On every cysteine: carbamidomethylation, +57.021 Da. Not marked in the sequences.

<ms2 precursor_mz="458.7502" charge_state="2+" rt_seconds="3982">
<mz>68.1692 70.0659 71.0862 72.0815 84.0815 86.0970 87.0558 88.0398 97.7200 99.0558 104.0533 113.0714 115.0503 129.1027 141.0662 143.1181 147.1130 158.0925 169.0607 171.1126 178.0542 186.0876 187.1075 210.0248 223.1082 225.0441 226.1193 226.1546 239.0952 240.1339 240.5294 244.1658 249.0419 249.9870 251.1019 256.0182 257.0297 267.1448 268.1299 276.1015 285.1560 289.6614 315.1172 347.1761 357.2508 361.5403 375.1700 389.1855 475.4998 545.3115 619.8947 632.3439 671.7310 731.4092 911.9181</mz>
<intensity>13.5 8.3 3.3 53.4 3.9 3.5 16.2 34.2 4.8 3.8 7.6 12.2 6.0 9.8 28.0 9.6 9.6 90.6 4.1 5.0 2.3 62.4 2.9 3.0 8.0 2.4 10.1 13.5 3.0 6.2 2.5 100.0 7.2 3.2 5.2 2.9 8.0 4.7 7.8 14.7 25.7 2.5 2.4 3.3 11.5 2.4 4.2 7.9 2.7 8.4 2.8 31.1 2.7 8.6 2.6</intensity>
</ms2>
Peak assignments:
| m/z | ion |
|---|---|
| 147.1130 | y1 |
| 244.1658 | y2 |
| 357.2508 | y3 |
| 545.3115 | y5 |
| 632.3439 | y6 |
| 731.4092 | y7 |
| 186.0876 | b2 |
| 285.1560 | b3 |
| 129.1027 | y1-18 |
| 226.1546 | y2-18 |
| 169.0607 | b2-17 |
| 267.1448 | b3-18 |
| 268.1299 | b3-17 |
| 87.0558 | a1 |
| 158.0925 | a2 |
| 143.1181 | internal AV-28 |
| 171.1126 | internal AV |
| 187.1075 | internal VS |
| 276.1015 | internal SGM |
| 375.1700 | internal VSGM |
| 389.1855 | internal SGML |
| 70.0659 | immonium P |
| 72.0815 | immonium V |
| 84.0815 | immonium K-17 |
| 86.0970 | immonium L/I |
| 104.0533 | immonium M |
ID: NAVSGMLPK
Probability: 99%
Could also be: none
Mods: none
Formula: C39H69N11O12S
Protein match: Uncharacterized protein (CHLRE_09g405200v5, A8J810)
Position in protein: 112-120
Precursor neutral mass: 915.486 Da

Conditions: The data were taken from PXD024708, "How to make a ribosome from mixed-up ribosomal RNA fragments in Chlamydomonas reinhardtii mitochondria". The sample was sourced from Chlamydomonas reinhardtii. For digestion, trypsin was used. Instrument | Q Exactive.